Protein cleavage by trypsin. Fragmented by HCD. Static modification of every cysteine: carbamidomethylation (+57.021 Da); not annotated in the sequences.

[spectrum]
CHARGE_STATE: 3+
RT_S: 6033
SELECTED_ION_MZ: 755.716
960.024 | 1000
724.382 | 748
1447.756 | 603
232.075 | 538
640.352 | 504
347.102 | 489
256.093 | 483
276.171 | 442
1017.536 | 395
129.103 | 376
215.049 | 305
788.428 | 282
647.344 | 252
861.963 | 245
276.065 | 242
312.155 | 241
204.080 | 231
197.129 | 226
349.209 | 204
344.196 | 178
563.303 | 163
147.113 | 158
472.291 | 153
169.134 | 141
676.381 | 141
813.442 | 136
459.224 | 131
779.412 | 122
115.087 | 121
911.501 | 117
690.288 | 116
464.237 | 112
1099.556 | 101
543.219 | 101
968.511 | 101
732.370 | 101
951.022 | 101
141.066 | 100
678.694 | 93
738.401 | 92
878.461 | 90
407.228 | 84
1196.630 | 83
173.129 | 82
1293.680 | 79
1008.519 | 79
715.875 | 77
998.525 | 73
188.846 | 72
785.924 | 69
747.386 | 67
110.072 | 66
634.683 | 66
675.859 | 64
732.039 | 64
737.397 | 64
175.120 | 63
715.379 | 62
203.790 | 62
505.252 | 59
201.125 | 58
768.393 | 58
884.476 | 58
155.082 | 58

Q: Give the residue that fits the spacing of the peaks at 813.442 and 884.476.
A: The peaks are 71.034 apart, matching alanine (A) with residue mass 71.037.

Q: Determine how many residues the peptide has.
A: The peptide is 21 residues long.

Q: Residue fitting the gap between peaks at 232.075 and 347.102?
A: With a residue mass of 115.027, aspartate (D) matches the gap of 115.027.

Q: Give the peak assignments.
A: 147.113 = y(1) +K; 349.209 = y(3) +TT; 464.237 = y(4) +D; 563.303 = y(5) +V; 676.381 = y(6) +I; 813.442 = y(7) +H; 407.228 = y(7)^2; 884.476 = y(8) +A; 998.525 = y(9) +N; 1196.630 = y(11) +PT; 1293.680 = y(12) +P; 647.344 = y(12)^2; 675.859 = y(13)^2 +G; 1447.756 = y(14) +P; 724.382 = y(14)^2; 788.428 = y(15)^2 +K; 861.963 = y(16)^2 +F; 911.501 = y(17)^2 +V; 960.024 = y(18)^2 +P; 640.352 = y(18)^3; 1017.536 = y(19)^2 +D; 678.694 = y(19)^3; 732.039 = y(20)^3 +C; 232.075 = b(2) +AC; 347.102 = b(3) +D; 543.219 = b(5) +PV; 690.288 = b(6) +F; 129.103 = y(1)-18; 715.379 = y(14)-18^2; 715.875 = y(14)-17^2; 951.022 = y(18)-18^2; 1008.519 = y(19)-18^2; 204.080 = a(2); 155.082 = internal-PG; 169.134 = internal-PV-28; 197.129 = internal-PV; 276.065 = internal-CD; 276.171 = internal-FK; 312.155 = internal-DPV; 344.196 = internal-PVF; 459.224 = internal-DPVF; 472.291 = internal-PVFK; 110.072 = immonium H; 732.370 = y(20)^3 13C

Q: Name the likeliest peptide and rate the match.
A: ACDPVFKPGPPTNAHIVDTTK - very strong